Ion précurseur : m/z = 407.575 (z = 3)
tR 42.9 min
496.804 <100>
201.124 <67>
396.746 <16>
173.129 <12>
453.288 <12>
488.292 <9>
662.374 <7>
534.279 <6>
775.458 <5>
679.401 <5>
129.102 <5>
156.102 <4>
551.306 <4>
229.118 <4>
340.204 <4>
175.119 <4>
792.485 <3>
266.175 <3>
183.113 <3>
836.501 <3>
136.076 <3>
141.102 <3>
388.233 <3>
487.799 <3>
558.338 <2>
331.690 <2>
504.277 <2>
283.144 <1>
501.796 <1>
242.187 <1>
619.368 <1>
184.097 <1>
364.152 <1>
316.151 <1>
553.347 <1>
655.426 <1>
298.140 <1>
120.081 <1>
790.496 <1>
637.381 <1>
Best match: DISIIKGRYR
How sure: 99%
Modified residues: none; Cleavages seen: 7 of 9; Stretches of unproven order: G7-Y9
Identified fragments:
- 175.119: y1
- 551.306: y4
- 679.401: y5
- 340.204: y5²⁺
- 792.485: y6
- 396.746: y6²⁺
- 453.288: y7²⁺
- 496.804: y8²⁺
- 553.347: y9²⁺
- 229.118: b2
- 316.151: b3
- 534.279: y4-NH3
- 662.374: y5-NH3
- 331.690: y5-NH3²⁺
- 775.458: y6-NH3
- 388.233: y6-NH3²⁺
- 487.799: y8-H2O²⁺
- 488.292: y8-NH3²⁺
- 298.140: b3-H2O
- 201.124: a2
- 242.187: IK internal
- 136.076: imm. Y

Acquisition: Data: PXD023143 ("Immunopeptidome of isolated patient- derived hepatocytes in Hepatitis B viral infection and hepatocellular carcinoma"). Derived from Homo sapiens. Recorded for this sample: extract: HLA-I bound peptides (immunoprecipitation). No protease step here; the peptides were measured undigested. Instrument used: Orbitrap Fusion Lumos. Fragmentation used: HCD.